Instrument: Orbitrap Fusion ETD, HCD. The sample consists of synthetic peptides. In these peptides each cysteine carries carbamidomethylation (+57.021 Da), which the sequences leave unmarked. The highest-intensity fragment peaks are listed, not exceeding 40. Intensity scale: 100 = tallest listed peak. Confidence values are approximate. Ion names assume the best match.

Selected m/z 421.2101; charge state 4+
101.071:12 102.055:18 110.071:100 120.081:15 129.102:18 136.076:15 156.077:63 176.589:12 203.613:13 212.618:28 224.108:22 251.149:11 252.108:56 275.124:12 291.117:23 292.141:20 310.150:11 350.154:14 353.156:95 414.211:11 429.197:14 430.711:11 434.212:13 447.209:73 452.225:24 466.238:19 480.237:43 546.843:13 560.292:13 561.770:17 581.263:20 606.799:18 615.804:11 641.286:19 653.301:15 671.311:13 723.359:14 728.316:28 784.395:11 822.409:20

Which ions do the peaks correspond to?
[(101.07, "immonium Q"), (102.06, "immonium E"), (110.07, "immonium H"), (136.08, "immonium Y"), (156.08, "y1"), (224.11, "y4^2"), (251.15, "int LH"), (252.11, "b2"), (275.12, "y2-H2O"), (292.14, "int PGH"), (350.15, "y3"), (353.16, "b3"), (414.21, "int LHY"), (429.20, "y4-H2O"), (430.71, "y7^2"), (434.21, "b4-H2O"), (447.21, "y4"), (452.23, "b4"), (480.24, "b8^2"), (560.29, "y5"), (561.77, "b9^2"), (581.26, "b5"), (606.80, "y10-H2O^2"), (615.80, "y10^2"), (723.36, "y6"), (822.41, "b7")]

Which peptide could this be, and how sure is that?
HNTVEQLHYIPGHH
Confidence: 99%

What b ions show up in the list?
b2, b3, b4, b5, b7, b8 and b9.

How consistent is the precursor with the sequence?
Theoretical m/z = 421.2103, thus error = -0.5 ppm.

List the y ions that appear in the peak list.
y1, y3, y4, y5, y6, y7 and y10.

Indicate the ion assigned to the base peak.
m/z 110.071 is identified as immonium H, representing the immonium ion of histidine.